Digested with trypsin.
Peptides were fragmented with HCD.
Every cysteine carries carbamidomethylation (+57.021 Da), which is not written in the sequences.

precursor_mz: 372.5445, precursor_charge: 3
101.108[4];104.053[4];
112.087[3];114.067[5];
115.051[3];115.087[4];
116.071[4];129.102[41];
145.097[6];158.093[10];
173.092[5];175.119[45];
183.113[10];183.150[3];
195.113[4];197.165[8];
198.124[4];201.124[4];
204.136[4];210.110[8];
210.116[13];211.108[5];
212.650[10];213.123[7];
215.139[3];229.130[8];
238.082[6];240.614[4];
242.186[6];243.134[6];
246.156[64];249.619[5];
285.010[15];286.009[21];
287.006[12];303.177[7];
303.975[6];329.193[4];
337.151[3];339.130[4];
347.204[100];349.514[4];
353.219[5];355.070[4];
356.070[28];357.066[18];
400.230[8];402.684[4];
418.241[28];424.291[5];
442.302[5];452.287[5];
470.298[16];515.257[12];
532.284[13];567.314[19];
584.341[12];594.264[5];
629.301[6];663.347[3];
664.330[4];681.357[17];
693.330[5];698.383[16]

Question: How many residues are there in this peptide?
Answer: It has 10 residues.

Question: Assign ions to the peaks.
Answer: {"y1 +R": 175.119, "y2 +A": 246.156, "y3 +T": 347.204, "y4 +A": 418.241, "y5 +N": 532.284, "b2 +KI": 242.186, "b4 +EV": 470.298, "b5 +N": 584.341, "b6 +N": 698.383, "y1-NH3": 158.093, "y2-NH3": 229.130, "y3-H2O": 329.193, "y4-H2O": 400.230, "y5-NH3": 515.257, "y6-NH3": 629.301, "b3-H2O": 353.219, "b4-H2O": 452.287, "b5-NH3": 567.314, "b6-NH3": 681.357, "a1": 101.108, "a4": 442.302, "internal AT-CO": 145.097, "internal AT": 173.092, "internal IE-CO": 215.139, "internal IE": 243.134, "immonium R-NH3": 112.087}

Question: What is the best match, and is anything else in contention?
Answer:
* KIEVNNATAR - 0.99

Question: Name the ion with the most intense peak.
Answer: For m/z 347.204, the assignment is y3: the last 3 residues (TAR), charge 1+.

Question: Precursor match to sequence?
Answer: The calculated value is m/z 372.5438, and the resulting error is +2.0 ppm.

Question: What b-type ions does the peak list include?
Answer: b2, b4, b5 and b6.